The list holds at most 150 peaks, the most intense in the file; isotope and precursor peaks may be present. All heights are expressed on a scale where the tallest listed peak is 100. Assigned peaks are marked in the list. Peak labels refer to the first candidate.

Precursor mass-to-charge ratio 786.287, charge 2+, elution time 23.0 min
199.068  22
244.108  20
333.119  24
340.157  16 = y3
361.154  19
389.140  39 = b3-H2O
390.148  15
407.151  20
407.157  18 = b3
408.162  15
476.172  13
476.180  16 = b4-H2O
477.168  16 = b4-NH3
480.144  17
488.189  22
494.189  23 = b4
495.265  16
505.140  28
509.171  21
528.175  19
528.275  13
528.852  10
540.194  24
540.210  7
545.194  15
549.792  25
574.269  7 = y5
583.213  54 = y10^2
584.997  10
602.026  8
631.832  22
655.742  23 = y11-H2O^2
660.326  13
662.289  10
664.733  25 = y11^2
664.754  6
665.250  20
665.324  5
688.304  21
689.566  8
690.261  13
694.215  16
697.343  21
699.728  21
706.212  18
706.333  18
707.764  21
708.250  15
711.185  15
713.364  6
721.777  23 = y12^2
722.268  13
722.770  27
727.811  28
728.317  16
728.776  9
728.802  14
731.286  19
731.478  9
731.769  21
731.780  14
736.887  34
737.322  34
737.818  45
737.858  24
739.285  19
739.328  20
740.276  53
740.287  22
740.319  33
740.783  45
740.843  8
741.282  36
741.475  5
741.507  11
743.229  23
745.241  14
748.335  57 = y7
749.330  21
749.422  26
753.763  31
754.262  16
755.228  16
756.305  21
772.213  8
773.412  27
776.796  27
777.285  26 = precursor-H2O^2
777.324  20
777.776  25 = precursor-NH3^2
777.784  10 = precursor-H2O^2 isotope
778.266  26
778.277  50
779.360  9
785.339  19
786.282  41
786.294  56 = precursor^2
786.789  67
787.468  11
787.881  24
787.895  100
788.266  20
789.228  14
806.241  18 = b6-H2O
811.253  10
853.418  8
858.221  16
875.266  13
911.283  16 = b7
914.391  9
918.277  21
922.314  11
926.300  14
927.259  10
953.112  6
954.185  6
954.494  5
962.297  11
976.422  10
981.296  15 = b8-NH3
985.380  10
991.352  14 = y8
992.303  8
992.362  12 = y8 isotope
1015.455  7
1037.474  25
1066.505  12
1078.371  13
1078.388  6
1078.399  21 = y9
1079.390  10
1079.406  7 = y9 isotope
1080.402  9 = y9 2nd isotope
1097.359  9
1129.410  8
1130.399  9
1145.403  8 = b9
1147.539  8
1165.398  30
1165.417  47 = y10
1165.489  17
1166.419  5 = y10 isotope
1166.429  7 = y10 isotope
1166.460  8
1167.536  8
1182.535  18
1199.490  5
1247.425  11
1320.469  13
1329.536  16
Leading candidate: ENYSSY(+79.97)SSFSSPH
Assignment confidence: secure
Next best: -
Modified residues: phosphorylation on Y6 | Molecular formula: C65H87N16O28P | Calculated mass: 1570.5613 Da | Intensity explained: 22% | Bonds covered: 10 of 12 | Protein match: DBIRD complex subunit ZNF326 (ZNF326, Q5BKZ1) | Organism: Homo sapiens | Neutral mass: 1570.559 Da | Residues whose order the peaks leave open: S11-H13

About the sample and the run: The sample analysed here came from Homo sapiens. The sample: strain: HEK293T; material: cell lysate; extract: TiO2 phosphopeptide enrichment. The digesting enzyme was trypsin.